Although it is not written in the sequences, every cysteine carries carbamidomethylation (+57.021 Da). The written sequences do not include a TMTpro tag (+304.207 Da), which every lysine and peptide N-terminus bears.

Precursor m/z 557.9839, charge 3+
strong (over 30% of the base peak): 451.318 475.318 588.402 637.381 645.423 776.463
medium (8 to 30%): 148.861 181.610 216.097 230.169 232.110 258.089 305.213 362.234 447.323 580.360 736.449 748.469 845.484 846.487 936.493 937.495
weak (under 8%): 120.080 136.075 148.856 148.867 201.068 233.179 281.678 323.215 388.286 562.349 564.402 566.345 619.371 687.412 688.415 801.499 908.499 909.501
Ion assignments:
451.318: y1
580.360: y2
637.381: y3
736.449: y4
362.234: b1
475.318: b2
588.402: b3
645.423: b4
776.463: b5
936.493: b6
562.349: y2-H2O
281.678: y2-H2O++
619.371: y3-H2O
447.323: a2
748.469: a5
908.499: a6
305.213: cleaved tag
Potential peptides:
1. GLLGMCVGEK, probability 99%
Formula: C60[13C]14H128N14[15N]4O20S2; Matched intensity: 69%; Neutral mass: 1670.930 Da; Order taken from the database: none

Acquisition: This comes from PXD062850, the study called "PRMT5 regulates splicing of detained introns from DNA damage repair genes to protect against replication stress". Sample from Homo sapiens. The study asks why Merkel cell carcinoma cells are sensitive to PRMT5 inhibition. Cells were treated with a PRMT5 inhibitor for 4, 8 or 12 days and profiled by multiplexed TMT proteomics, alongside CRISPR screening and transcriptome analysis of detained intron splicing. Enzyme: trypsin. Peptides were fragmented with HCD and the spectra were recorded on Orbitrap Eclipse.